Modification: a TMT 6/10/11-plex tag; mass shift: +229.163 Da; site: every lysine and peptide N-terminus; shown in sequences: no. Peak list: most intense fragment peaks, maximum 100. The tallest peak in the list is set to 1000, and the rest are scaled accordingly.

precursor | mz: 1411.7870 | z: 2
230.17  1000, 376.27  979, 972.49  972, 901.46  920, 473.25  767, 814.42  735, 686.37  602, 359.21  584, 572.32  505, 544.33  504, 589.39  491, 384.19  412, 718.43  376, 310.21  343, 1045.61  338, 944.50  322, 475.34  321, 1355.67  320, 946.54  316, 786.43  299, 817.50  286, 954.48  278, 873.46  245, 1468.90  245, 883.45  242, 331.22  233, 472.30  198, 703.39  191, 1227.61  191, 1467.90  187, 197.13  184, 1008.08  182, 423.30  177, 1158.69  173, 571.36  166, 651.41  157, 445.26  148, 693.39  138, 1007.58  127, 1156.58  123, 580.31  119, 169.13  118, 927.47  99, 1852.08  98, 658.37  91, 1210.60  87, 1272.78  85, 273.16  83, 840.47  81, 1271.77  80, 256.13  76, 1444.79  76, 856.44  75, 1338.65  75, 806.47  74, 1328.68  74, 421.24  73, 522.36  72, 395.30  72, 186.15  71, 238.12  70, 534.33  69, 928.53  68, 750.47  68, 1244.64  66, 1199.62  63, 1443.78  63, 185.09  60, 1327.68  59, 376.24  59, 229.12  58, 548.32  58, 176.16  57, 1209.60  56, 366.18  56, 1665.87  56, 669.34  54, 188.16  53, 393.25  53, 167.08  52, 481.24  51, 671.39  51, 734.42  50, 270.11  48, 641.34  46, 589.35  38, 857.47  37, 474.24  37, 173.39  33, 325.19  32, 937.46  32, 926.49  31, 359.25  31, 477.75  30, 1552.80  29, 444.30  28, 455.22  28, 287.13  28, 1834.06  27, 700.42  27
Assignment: ENVNQSAPSAQPVLIVEVENVK
Estimated confidence: very high
Alternative assignments: n/a
Molecular formula: C118[13C]8H210N30[15N]2O40; Matched intensity: 83%; Measured neutral mass: 2821.559 Da; Residues the ladder does not order: P8-S9, P12-V13
Ion assignments: 167.08 = int PS-H2O | 169.13 = int PV-CO | 185.09 = int PS | 197.13 = int PV | 229.12 = int VE | 230.17 = intact tag | 238.12 = int SAP-H2O | 256.13 = int SAP | 287.13 = int QSA | 310.21 = int PVL | 325.19 = int QPV | 331.22 = a1 | 359.21 = b1 | 359.25 = y1-NH3 | 376.27 = y1 | 384.19 = int QSAP | 423.30 = int PVLI | 445.26 = a2 | 473.25 = b2 | 475.34 = y2 | 481.24 = int PSAQP | 522.36 = int PVLIV | 544.33 = a3 | 572.32 = b3 | 580.31 = int PSAQPV | 589.39 = y3 | 651.41 = int PVLIVE | 658.37 = a4 | 669.34 = b4-NH3 | 686.37 = b4 | 700.42 = y4-H2O | 718.43 = y4 | 786.43 = a5 | 814.42 = b5 | 817.50 = y5 | 873.46 = a6 | 883.45 = b6-H2O | 901.46 = b6 | 928.53 = y6-H2O | 944.50 = a7 | 946.54 = y6 | 954.48 = b7-H2O | 972.49 = b7 | 1045.61 = y7 | 1156.58 = b9 | 1158.69 = y8 | 1199.62 = a10 | 1209.60 = b10-H2O | 1227.61 = b10 | 1271.77 = y9 | 1272.78 = y9 iso1 | 1327.68 = a11 | 1328.68 = a11 iso1 | 1338.65 = b11-NH3 | 1355.67 = b11 | 1467.90 = y11 | 1468.90 = y11 iso1 | 1834.06 = y15-NH3

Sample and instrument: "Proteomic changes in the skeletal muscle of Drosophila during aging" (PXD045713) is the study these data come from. Derived from Drosophila melanogaster. Proteolytic enzyme: trypsin. Spectra from Orbitrap Fusion, fragmentation method HCD.